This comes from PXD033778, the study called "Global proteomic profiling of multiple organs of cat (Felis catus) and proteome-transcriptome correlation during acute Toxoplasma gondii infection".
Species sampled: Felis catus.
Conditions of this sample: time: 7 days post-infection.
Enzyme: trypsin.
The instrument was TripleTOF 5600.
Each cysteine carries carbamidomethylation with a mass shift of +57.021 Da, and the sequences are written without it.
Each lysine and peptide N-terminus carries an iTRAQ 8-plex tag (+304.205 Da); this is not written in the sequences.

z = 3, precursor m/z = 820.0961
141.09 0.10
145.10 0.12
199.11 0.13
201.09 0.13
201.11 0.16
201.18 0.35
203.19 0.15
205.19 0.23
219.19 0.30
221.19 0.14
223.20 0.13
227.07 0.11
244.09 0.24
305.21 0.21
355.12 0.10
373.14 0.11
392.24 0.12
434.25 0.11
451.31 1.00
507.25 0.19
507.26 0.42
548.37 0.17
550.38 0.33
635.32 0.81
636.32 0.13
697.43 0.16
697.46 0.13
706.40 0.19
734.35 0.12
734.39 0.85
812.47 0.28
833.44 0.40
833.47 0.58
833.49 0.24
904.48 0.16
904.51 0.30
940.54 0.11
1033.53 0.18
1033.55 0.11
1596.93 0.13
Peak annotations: internal AE at 201.09, internal DQ at 244.09, cleaved tag at 305.21, b1 at 392.24, y1 at 451.31, b2 at 507.26, y2 at 550.38, b3 at 635.32, y3 at 697.46, a4 at 706.40, b4 at 734.39, y4 at 812.47, b5 at 833.47, b6 at 904.51, y5 at 940.54, b7 at 1033.55
Candidate peptides: {"SDQVVAEDQELQDFVK": "very high"}
PTMs: only the fixed ones; Molecular formula: C93[13C]14H172N26[15N]2O37; Calculated mass: 2457.2849 Da; Precursor mass error: -7.5 ppm; Share of listed intensity explained: 59%; Protein's organism: Felis catus